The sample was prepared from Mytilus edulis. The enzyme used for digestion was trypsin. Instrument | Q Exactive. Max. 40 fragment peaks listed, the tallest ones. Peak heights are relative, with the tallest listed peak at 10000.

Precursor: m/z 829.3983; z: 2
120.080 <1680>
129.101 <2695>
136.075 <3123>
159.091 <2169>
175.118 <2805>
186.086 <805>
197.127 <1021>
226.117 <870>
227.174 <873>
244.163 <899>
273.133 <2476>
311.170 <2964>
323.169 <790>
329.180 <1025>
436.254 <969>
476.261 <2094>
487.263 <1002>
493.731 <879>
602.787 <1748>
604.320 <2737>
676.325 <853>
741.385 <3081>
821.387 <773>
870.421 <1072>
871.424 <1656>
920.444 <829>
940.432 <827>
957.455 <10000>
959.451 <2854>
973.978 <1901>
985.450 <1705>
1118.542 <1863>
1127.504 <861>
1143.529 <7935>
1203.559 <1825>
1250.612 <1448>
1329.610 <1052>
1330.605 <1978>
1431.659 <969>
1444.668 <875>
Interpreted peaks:
175.12  y1
476.26  y4
604.32  y5
741.39  y6
870.42  y7
957.46  y8
1143.53  y9
1329.61  y10
329.18  b3
940.43  y8-NH3
197.13  b2-H2O
311.17  b3-H2O
186.09  internal QG
159.09  Imm-W
What it could be:
1) ITNWWSEHQGMLR [secure, 99%]
Modifications: none; Elemental formula: C74H108N22O20S; Precursor mass error: -0.6 ppm; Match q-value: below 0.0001; Source protein: RDX (MEDL_36806, A0A8S3T3C9); Position in protein: 172-184; Precursor neutral mass: 1656.782 Da